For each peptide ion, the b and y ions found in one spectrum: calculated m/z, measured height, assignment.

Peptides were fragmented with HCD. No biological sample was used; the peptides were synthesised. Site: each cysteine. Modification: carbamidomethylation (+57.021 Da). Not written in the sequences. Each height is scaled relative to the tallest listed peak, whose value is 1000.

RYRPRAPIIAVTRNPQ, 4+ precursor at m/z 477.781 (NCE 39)
147.076 ; intensité 1000 [y1] | 238.640 ; intensité 80 [b3(2+)] | 243.814 ; intensité 60 [b5(3+)] | 244.129 ; intensité 690 [y2] |
267.493 ; intensité 80 [b6(3+)] | 299.844 ; intensité 360 [b7(3+)] | 337.538 ; intensité 300 [b8(3+)] | 358.172 ; intensité 90 [y3] |
365.217 ; intensité 130 [b5(2+)] | 375.233 ; intensité 140 [b9(3+)] | 398.912 ; intensité 110 [b10(3+)] | 449.262 ; intensité 180 [b7(2+)] |
449.759 ; intensité 150 [y8(2+)] | 505.804 ; intensité 730 [b8(2+)] | 506.301 ; intensité 500 [y9(2+)] | 514.273 ; intensité 170 [y4] |
517.651 ; intensité 140 [b13(3+)] | 555.666 ; intensité 120 [b14(3+)] | 562.346 ; intensité 400 [b9(2+)] | 590.346 ; intensité 80 [y11(2+)] |
597.865 ; intensité 260 [b10(2+)] | 615.321 ; intensité 770 [y5] | 714.389 ; intensité 450 [y6] | 785.426 ; intensité 500 [y7] |
898.510 ; intensité 80 [y8]

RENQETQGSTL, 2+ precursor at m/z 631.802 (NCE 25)
132.102 ; intensité 100 [y1] | 233.150 ; intensité 940 [y2] | 377.203 ; intensité 130 [y4] | 472.215 ; intensité 280 [b8(2+)] |
505.262 ; intensité 110 [y5] | 515.731 ; intensité 80 [b9(2+)] | 528.253 ; intensité 120 [b4] | 657.295 ; intensité 380 [b5] |
758.343 ; intensité 360 [b6] | 886.401 ; intensité 710 [b7] | 943.423 ; intensité 630 [b8] | 1030.455 ; intensité 1000 [b9] |
1131.503 ; intensité 100 [b10]

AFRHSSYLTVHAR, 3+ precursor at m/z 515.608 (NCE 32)
175.119 ; intensité 330 [y1] | 192.111 ; intensité 130 [y3(2+)] | 241.645 ; intensité 60 [y4(2+)] | 246.156 ; intensité 90 [y2] |
256.640 ; intensité 50 [b4(2+)] | 292.169 ; intensité 130 [y5(2+)] | 300.156 ; intensité 130 [b5(2+)] | 343.672 ; intensité 230 [b6(2+)] |
348.711 ; intensité 90 [y6(2+)] | 375.214 ; intensité 60 [b3] | 383.215 ; intensité 470 [y3] | 425.204 ; intensité 330 [b7(2+)] |
481.746 ; intensité 160 [b8(2+)] | 482.283 ; intensité 360 [y4] | 512.273 ; intensité 130 [b4] | 532.270 ; intensité 80 [b9(2+)] |
583.331 ; intensité 1000 [y5] | 686.337 ; intensité 260 [b6] | 696.415 ; intensité 330 [y6] | 737.389 ; intensité 50 [y12(2+)] |
849.400 ; intensité 390 [b7] | 859.478 ; intensité 70 [y7] | 946.510 ; intensité 80 [y8] | 1162.600 ; intensité 40 [b10]

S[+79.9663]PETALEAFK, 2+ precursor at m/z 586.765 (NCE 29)
147.113 ; intensité 190 [y1] | 265.058 ; intensité 40 [b2] | 294.181 ; intensité 100 [y2] | 365.218 ; intensité 120 [y3] |
394.101 ; intensité 50 [b3] | 494.261 ; intensité 240 [y4] | 503.266 ; intensité 360 [y9(2+)] | 607.345 ; intensité 140 [y5] |
678.382 ; intensité 220 [y6] | 779.430 ; intensité 1000 [y7] | 908.472 ; intensité 240 [y8] | 1005.525 ; intensité 70 [y9]

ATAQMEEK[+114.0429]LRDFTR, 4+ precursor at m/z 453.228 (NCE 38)
173.092 ; intensité 370 [b2] | 175.119 ; intensité 580 [y1] | 347.685 ; intensité 70 [y5(2+)] | 372.188 ; intensité 70 [b4] |
404.227 ; intensité 220 [y6(2+)] | 423.235 ; intensité 540 [y3] | 525.296 ; intensité 310 [y7(2+)] | 538.262 ; intensité 160 [y4] |
589.817 ; intensité 640 [y8(2+)] | 654.339 ; intensité 680 [y9(2+)] | 694.363 ; intensité 70 [y5] | 719.859 ; intensité 1000 [y10(2+)] |
783.888 ; intensité 150 [y11(2+)] | 819.407 ; intensité 90 [y12(2+)]

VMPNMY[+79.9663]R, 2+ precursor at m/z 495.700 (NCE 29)
175.119 ; intensité 40 [y1] | 231.116 ; intensité 80 [b2] | 380.646 ; intensité 1000 [y5(2+)] | 418.149 ; intensité 30 [y2] |
446.166 ; intensité 50 [y6(2+)] | 549.189 ; intensité 110 [y3] | 663.232 ; intensité 240 [y4] | 760.285 ; intensité 970 [y5] |
891.325 ; intensité 20 [y6]

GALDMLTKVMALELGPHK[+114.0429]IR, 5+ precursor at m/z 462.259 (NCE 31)
129.066 ; intensité 240 [b2] | 175.119 ; intensité 170 [y1] | 288.203 ; intensité 210 [y2] | 334.204 ; intensité 240 [y4(2+)] |
382.730 ; intensité 530 [y5(2+)] | 411.241 ; intensité 1000 [y6(2+)] | 415.726 ; intensité 120 [b8(2+)] | 467.783 ; intensité 990 [y7(2+)] |
488.217 ; intensité 120 [b5] | 530.341 ; intensité 320 [y3] | 532.304 ; intensité 670 [y8(2+)] | 569.663 ; intensité 150 [y14(3+)] |
588.846 ; intensité 290 [y9(2+)] | 607.357 ; intensité 130 [y15(3+)] | 624.365 ; intensité 300 [y10(2+)] | 667.400 ; intensité 260 [y4] |
689.380 ; intensité 320 [y17(3+)] | 689.885 ; intensité 270 [y11(2+)] | 739.419 ; intensité 360 [y12(2+)] | 764.453 ; intensité 250 [y5] |
821.474 ; intensité 410 [y6] | 830.444 ; intensité 120 [b8] | 929.512 ; intensité 280 [b9] | 1060.553 ; intensité 110 [b10]

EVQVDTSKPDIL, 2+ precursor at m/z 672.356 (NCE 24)
132.102 ; intensité 180 [y1] | 229.118 ; intensité 100 [b2] | 245.186 ; intensité 80 [y2] | 357.177 ; intensité 530 [b3] |
456.245 ; intensité 150 [b4] | 457.266 ; intensité 330 [y4] | 558.301 ; intensité 360 [y10(2+)] | 585.361 ; intensité 100 [y5] |
773.440 ; intensité 220 [y7] | 888.467 ; intensité 1000 [y8] | 987.536 ; intensité 490 [y9] | 1099.527 ; intensité 100 [b10] |
1115.594 ; intensité 180 [y10]

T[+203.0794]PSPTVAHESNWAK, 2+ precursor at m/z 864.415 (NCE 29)
147.113 ; intensité 60 [y1] | 218.150 ; intensité 70 [y2] | 404.229 ; intensité 50 [y3] | 605.304 ; intensité 80 [y5] |
620.309 ; intensité 930 [y11(2+)] | 663.826 ; intensité 1000 [y12(2+)] | 712.352 ; intensité 270 [y13(2+)] | 871.406 ; intensité 270 [y7] |
942.443 ; intensité 350 [y8] | 1142.559 ; intensité 60 [y10] | 1239.612 ; intensité 190 [y11] | 1326.644 ; intensité 280 [y12]

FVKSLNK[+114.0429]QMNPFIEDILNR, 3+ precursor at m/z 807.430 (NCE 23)
175.119 ; intensité 50 [y1] | 247.144 ; intensité 120 [b2] | 289.162 ; intensité 90 [y2] | 375.239 ; intensité 60 [b3] |
402.246 ; intensité 120 [y3] | 462.271 ; intensité 40 [b4] | 515.330 ; intensité 130 [y4] | 530.301 ; intensité 100 [b8(2+)] |
558.806 ; intensité 950 [y9(2+)] | 575.355 ; intensité 40 [b5] | 595.821 ; intensité 290 [b9(2+)] | 615.828 ; intensité 180 [y10(2+)] |
630.357 ; intensité 220 [y5] | 652.843 ; intensité 740 [b10(2+)] | 681.348 ; intensité 30 [y11(2+)] | 689.398 ; intensité 90 [b6] |
701.369 ; intensité 130 [b11(2+)] | 759.400 ; intensité 650 [y6] | 774.903 ; intensité 260 [b12(2+)] | 831.445 ; intensité 390 [b13(2+)] |
866.446 ; intensité 100 [y13(2+)] | 872.484 ; intensité 580 [y7] | 895.967 ; intensité 110 [b14(2+)] | 923.467 ; intensité 90 [y14(2+)] |
953.480 ; intensité 70 [b15(2+)] | 1010.022 ; intensité 60 [b16(2+)] | 1019.552 ; intensité 130 [y8] | 1023.525 ; intensité 250 [y16(2+)] |
1059.595 ; intensité 90 [b8] | 1087.573 ; intensité 240 [y17(2+)] | 1116.605 ; intensité 1000 [y9] | 1190.635 ; intensité 110 [b9] |
1230.648 ; intensité 250 [y10] | 1304.678 ; intensité 250 [b10] | 1361.688 ; intensité 60 [y11]